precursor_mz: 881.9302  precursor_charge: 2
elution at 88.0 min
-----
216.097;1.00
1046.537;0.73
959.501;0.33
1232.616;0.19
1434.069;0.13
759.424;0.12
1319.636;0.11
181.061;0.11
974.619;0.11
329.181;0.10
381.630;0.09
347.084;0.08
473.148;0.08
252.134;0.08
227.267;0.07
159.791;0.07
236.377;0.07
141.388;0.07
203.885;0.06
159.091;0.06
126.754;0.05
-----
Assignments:
759.424  y7
959.501  y9 +AE
1046.537  y10 +S
1232.616  y11 +W
1319.636  y12 +S
216.097  b2 +SQ
329.181  b3 +L
159.091  immonium W
Matches:
- SQLDSWSAEIDALEAK 0.90
Precursor mass error: +2.1 ppm
Cleavages seen: 7 of 15
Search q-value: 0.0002
Source protein: Coiled coil domain-containing protein (THSYN_14070, A0A2K8U8M2)
Observed mass: 1761.846 Da

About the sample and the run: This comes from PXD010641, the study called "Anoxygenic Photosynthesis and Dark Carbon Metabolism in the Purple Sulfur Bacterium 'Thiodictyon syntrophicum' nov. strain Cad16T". The biological source of the sample is Candidatus Thiodictyon syntrophicum str. Cad16. The sample: strain: Cad16T; genome: GCA_002813775.1; material: cells from in situ dialysis bag culture; medium: autotrophic Pfennig's medium II; setting: Lake Cadagno chemocline, in situ. Proteolysis: trypsin. Run on Q Exactive, fragmented with HCD.